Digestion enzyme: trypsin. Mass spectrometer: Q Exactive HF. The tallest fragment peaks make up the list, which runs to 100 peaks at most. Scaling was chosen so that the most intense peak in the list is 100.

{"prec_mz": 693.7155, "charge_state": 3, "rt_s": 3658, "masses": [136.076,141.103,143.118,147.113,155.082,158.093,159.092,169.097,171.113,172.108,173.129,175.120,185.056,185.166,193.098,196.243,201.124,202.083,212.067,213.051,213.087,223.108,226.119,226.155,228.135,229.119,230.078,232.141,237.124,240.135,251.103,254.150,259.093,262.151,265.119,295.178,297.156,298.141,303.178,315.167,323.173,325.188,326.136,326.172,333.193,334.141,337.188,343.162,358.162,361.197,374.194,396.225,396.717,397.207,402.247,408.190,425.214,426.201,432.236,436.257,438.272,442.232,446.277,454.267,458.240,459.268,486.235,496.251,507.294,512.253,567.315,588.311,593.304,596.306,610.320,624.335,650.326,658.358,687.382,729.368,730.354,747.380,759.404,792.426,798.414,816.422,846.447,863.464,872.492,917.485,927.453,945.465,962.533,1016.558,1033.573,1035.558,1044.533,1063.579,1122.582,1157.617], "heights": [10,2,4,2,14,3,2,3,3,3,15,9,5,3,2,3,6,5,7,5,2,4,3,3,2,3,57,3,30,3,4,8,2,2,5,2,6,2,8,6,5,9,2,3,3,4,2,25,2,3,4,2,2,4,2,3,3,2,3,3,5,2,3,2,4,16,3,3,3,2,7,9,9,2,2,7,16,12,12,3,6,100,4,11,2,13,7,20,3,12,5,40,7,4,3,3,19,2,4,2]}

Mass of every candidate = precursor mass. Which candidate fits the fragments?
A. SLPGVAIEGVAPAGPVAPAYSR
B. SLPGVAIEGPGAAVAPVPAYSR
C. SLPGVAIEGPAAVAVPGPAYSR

Select C (SLPGVAIEGPAAVAVPGPAYSR).

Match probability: 0.99
Matched peaks: 747.380 y7, 650.326 y6, 173.129 a2, 917.485 y9, 136.076 Imm-Y, 175.120 y1, 593.304 y5, 325.188 internal PGVA, 254.150 internal PGV, 846.447 y8, 567.315 internal PGVAIE, 730.354 y7-NH3, 201.124 b2, 297.156 y5(2+), 438.272 internal PGVAI, 323.173 internal PGPA, 397.207 internal IEGP, 374.194 y7(2+), 1016.558 y10, 226.119 internal GPA, 486.235 internal PGPAY, 425.214 y3, 408.190 y3-NH3, 507.294 b6-H2O, 436.257 b5-H2O, 496.251 y4, 729.368 y7-H2O, 240.135 internal PAA, 158.093 y1-NH3, 337.188 b4-H2O, 1063.579 b12, 454.267 b5, 262.151 y2, 228.135 internal GVA
Apparently also in the isolation window: DNLVEEVEGVAGR/2 at m/z 693.85, with 230.078 b2, 232.141 y2, 303.178 y3, 343.162 b3, 402.247 y4, 442.232 b4, 459.268 y5, 588.311 y6, 687.382 y7, 816.422 y8, 945.465 y9, 1044.533 y10, 1157.617 y11